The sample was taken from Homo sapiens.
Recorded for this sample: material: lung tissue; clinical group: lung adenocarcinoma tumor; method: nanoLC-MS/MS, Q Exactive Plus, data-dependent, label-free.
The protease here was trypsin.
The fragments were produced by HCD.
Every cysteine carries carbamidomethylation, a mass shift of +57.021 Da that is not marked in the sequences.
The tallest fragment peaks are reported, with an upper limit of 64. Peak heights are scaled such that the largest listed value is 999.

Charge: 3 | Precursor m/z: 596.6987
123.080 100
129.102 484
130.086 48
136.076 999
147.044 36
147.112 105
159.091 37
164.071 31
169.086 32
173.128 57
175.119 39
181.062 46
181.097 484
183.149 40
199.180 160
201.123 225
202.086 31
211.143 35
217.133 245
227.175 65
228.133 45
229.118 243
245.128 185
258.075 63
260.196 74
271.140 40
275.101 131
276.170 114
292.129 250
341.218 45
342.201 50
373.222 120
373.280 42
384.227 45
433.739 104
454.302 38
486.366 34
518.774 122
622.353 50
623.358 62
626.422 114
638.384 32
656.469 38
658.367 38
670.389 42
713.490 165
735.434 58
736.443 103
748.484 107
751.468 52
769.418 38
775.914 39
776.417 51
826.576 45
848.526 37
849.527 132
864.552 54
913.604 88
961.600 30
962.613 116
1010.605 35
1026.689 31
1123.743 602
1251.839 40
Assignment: YQPFKPLSIGGIIILK as its M+1 isotope (90%)
PTMs: none
Elemental formula: C88H143N19O20
Theoretical neutral mass: 1786.0757 Da
Protein: 26S proteasome non-ATPase regulatory subunit 1 (PSMD1, Q99460)
Protein positions: 900-915
Measured neutral mass: 1787.074 Da (M+1 peak)
Order not shown by the fragments: Y1-Q2, P3-F4, G11-I12
Assigned peaks:
ion	m/z
y1	147.112
y2	260.196
y3	373.280
y4	486.366
y6	656.469
y7	713.490
y8	826.576
y9	913.604
y10	1026.689
y11	1123.743
y12	1251.839
y12²⁺	626.422
y14²⁺	748.484
b2	292.129
y1-H2O	129.102
y1-NH3	130.086
b2-NH3	275.101
int. LS-CO	173.128
int. PL-CO	183.149
int. II-CO	199.180
int. LS	201.123
int. PL	211.143
int. PF-CO	217.133
int. II	227.175
int. IGG	228.133
int. PF	245.128
int. FK	276.170
int. IGGI	341.218
int. PFK	373.222
int. PFKPLS	670.389
immonium Y	136.076